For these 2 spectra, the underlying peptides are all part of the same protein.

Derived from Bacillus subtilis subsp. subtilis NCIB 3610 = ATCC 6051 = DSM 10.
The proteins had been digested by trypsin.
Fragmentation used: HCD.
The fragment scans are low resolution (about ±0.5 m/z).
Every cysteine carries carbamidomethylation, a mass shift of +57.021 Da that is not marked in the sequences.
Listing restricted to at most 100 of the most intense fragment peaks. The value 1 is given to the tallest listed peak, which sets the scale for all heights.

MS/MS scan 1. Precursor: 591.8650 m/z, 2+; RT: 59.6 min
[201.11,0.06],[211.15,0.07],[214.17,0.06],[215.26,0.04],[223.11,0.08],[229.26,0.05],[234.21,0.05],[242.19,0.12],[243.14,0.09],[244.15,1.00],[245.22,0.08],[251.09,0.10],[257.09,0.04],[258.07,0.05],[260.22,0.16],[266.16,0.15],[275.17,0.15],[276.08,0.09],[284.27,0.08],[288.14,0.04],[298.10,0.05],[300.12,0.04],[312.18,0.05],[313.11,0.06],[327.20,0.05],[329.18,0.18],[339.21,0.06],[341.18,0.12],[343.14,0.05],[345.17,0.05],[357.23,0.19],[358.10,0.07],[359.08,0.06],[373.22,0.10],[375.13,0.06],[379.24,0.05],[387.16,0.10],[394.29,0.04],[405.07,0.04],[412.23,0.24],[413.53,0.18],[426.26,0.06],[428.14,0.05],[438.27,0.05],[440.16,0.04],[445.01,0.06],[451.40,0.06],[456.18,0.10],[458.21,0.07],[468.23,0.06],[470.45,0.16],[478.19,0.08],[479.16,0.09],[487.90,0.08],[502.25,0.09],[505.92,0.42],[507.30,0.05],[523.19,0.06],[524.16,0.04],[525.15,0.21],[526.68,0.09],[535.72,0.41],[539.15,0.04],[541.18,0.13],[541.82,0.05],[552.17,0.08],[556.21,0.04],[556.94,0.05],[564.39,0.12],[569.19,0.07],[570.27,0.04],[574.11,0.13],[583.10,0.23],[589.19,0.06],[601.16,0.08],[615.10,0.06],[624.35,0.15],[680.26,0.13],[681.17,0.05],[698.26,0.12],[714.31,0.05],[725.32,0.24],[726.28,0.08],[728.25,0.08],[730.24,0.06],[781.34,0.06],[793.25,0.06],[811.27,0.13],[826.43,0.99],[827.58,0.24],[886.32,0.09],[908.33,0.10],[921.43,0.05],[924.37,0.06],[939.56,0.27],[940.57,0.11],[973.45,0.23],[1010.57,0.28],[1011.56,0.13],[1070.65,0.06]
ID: TAAITTVLHKK (prob. 99%)
Peak annotations: 275.17 -> y2, 412.23 -> y3, 624.35 -> y5, 725.32 -> y6, 826.43 -> y7, 939.56 -> y8, 470.45 -> y8++, 1010.57 -> y9, 505.92 -> y9++, 244.15 -> b3, 357.23 -> b4, 458.21 -> b5, 908.33 -> b9, 394.29 -> y3-H2O, 507.30 -> y4-H2O, 339.21 -> b4-H2O, 440.16 -> b5-H2O, 329.18 -> a4, 541.18 -> b6-H2O or y10++, 583.10 -> prec-H2O++, 726.28 -> y6 13C, 827.58 -> y7 13C, 940.57 -> y8 13C, 1011.56 -> y9 13C

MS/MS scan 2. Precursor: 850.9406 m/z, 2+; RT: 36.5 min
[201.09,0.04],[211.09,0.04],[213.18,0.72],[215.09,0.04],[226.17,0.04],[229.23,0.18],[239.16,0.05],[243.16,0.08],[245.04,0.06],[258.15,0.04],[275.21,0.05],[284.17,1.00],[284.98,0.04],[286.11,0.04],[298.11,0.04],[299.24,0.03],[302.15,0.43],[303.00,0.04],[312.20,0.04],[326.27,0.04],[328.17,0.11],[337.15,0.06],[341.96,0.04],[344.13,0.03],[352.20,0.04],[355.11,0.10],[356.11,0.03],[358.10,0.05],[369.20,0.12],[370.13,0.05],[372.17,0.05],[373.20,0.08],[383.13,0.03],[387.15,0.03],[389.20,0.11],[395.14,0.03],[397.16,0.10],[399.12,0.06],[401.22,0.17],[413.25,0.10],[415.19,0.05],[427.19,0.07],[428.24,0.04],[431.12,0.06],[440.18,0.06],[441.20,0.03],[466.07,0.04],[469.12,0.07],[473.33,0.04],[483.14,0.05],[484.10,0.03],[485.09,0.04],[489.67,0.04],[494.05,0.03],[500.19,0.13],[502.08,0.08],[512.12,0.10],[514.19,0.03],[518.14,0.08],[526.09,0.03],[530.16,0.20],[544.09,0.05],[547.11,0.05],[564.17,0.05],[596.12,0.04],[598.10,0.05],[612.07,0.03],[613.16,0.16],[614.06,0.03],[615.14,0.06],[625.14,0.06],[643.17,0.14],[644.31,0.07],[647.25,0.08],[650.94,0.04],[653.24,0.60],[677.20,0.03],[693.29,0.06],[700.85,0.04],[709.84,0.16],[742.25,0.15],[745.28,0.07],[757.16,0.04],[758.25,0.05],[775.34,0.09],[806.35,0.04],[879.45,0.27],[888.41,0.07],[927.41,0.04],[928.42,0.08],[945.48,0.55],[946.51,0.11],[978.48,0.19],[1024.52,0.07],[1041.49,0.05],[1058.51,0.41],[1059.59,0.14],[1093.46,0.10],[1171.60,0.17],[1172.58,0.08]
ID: GDEVEIIGLQEENKK (prob. 99%)
Peak annotations: 275.21 -> y2, 389.20 -> y3, 518.14 -> y4, 647.25 -> y5, 775.34 -> y6, 888.41 -> y7, 945.48 -> y8, 1058.51 -> y9, 1171.60 -> y10, 302.15 -> b3, 401.22 -> b4, 530.16 -> b5, 643.17 -> b6, 258.15 -> y2-NH3, 372.17 -> y3-NH3, 500.19 -> y4-H2O, 927.41 -> y8-H2O, 928.42 -> y8-NH3, 1041.49 -> y9-NH3, 284.17 -> b3-H2O, 383.13 -> b4-H2O, 512.12 -> b5-H2O, 373.20 -> a4, 502.08 -> a5, 644.31 -> b6 13C, 946.51 -> y8 13C, 1059.59 -> y9 13C, 1172.58 -> y10 13C

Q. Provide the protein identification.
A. Elongation factor Tu (tuf, P33166).

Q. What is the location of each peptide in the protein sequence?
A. TAAITTVLHKK (29-39), GDEVEIIGLQEENKK (241-255).

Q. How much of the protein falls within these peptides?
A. Covered residues: 26/396 (7%).